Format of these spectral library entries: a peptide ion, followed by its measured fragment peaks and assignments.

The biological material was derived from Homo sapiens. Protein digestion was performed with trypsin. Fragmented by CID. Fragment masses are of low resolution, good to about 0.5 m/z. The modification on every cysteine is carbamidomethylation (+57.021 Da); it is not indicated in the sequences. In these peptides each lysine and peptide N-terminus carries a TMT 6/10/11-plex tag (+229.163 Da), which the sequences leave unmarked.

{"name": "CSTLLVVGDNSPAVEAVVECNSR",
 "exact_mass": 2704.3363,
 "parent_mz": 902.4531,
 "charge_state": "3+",
 "data": [[376.22, 11, "y3"], [536.13, 27, "y4"], [659.24, 9], [665.50, 100, "y5 or y12 2+"], [679.47, 12, "b11-H2O 2+"], [688.42, 58, "b11 2+"], [691.35, 15, "b4"], [764.17, 54, "y6"], [765.47, 11], [772.44, 10, "b13 2+"], [804.30, 45, "b5"], [813.20, 14], [822.01, 23, "b14 2+"], [841.09, 8], [852.30, 8, "y16 2+"], [863.50, 22, "y7"], [870.82, 8], [877.47, 11, "b15-H2O 2+"], [884.57, 18], [886.35, 12, "b15 2+"], [890.68, 16], [893.52, 10], [913.51, 8], [922.09, 24, "b16 2+"], [934.33, 18, "y8"], [940.47, 10], [962.79, 8], [971.68, 52, "b17 2+"], [1002.51, 47, "b7"], [1003.70, 9, "b7 isotope"], [1012.35, 8], [1015.14, 14], [1021.30, 50, "b18 2+"], [1039.35, 8], [1063.38, 24, "y9"], [1289.00, 13], [1330.64, 28, "y12"], [1331.69, 10, "y12 isotope"], [1375.69, 21, "b11"], [1376.84, 9, "b11 isotope"]]}
ID confidence: firm

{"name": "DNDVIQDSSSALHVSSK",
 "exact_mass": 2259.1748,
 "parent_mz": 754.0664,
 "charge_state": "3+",
 "data": [[376.25, 27, "y1"], [393.69, 18, "y5 2+ or b5 2+"], [433.23, 10], [463.23, 18, "y2"], [515.36, 11, "b7 2+"], [550.22, 100, "y3"], [551.18, 21, "y3 isotope"], [558.65, 19, "b8 2+"], [574.20, 19, "b3"], [593.24, 12, "b9-H2O 2+"], [616.34, 18, "y10 2+"], [634.58, 12], [649.31, 72, "y4"], [650.41, 11, "y4 isotope"], [663.19, 12], [672.19, 15, "b11-H2O 2+"], [673.42, 33, "b4 or y11 2+"], [675.32, 13], [722.03, 17], [723.92, 15], [734.11, 11], [736.25, 37], [737.52, 18], [742.16, 18], [745.14, 47], [786.32, 77, "b5 or y5"], [787.42, 15], [792.53, 14], [806.51, 67, "b13 2+"], [833.15, 10], [835.60, 11], [842.17, 12], [844.11, 13, "y14 2+"], [856.02, 49, "b14 2+"], [899.48, 28, "y6"], [914.19, 11], [1029.33, 17, "b7"], [1030.57, 16], [1474.68, 22, "y12 or b12"], [1475.70, 13]]}
ID confidence: firm

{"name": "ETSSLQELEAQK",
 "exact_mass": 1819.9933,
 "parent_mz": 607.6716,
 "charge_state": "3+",
 "data": [[376.33, 72, "y1"], [377.40, 7, "y1 isotope"], [438.49, 7, "b6 2+"], [473.68, 6, "y6 2+"], [487.39, 8, "y2-NH3"], [494.28, 18], [502.88, 58, "b7 2+"], [504.33, 73, "y2"], [505.54, 12], [540.07, 7], [545.94, 11], [550.49, 11, "b8-H2O 2+"], [551.49, 6], [553.99, 6], [558.18, 7], [559.35, 91, "b8 2+"], [575.49, 76, "y3"], [587.34, 6], [590.22, 7], [593.07, 10], [595.96, 25], [598.83, 20], [623.92, 100, "b9 2+"], [632.29, 14], [650.67, 9], [659.46, 98, "b10 2+"], [687.61, 10], [698.50, 7], [704.32, 29, "y4"], [705.53, 6], [723.53, 10, "b11 2+"], [739.31, 8], [747.55, 16, "b5"], [824.23, 19], [833.04, 12], [835.36, 11], [875.13, 16], [1004.37, 19, "b7"], [1005.45, 5, "b7 isotope"], [1117.44, 6, "b8"]]}
ID confidence: firm